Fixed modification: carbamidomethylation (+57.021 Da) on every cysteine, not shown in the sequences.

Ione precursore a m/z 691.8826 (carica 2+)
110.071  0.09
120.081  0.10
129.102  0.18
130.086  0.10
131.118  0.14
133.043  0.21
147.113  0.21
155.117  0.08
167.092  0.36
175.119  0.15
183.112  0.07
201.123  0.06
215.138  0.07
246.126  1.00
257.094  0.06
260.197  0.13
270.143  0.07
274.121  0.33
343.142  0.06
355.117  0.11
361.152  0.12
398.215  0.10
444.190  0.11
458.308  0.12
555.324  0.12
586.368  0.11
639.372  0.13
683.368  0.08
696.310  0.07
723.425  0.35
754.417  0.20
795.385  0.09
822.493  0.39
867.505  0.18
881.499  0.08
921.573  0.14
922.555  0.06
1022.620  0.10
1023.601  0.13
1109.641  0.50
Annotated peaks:
- 175.119: y1 +R
- 458.308: y4 +GLI
- 586.368: y5 +Q
- 723.425: y6 +H
- 822.493: y7 +V
- 1109.641: y10 +STV
- 555.324: y10++
- 274.121: b2 +CI
- 361.152: b3 +S
- 343.142: b3-H2O
- 444.190: b4-H2O
- 133.043: a1
- 246.126: a2
- 683.368: parent-NH3++
- 183.112: internal IS-H2O
- 201.123: internal IS
- 110.071: imm. H
What it could be:
* CISTVVHQGLIR - 0.99
Mods: only the fixed ones
Formula: C59H103N19O17S
Error: +0.5 ppm
From protein: DNA-dependent protein kinase catalytic subunit (PRKDC, P78527)
Location: 478-489
Protein's organism: Homo sapiens
Neutral mass: 1381.751 Da
Order taken from the database: C1-I2, T4-V5, G9-I11

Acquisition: The sample was sourced from Homo sapiens. Ions fragmented via HCD.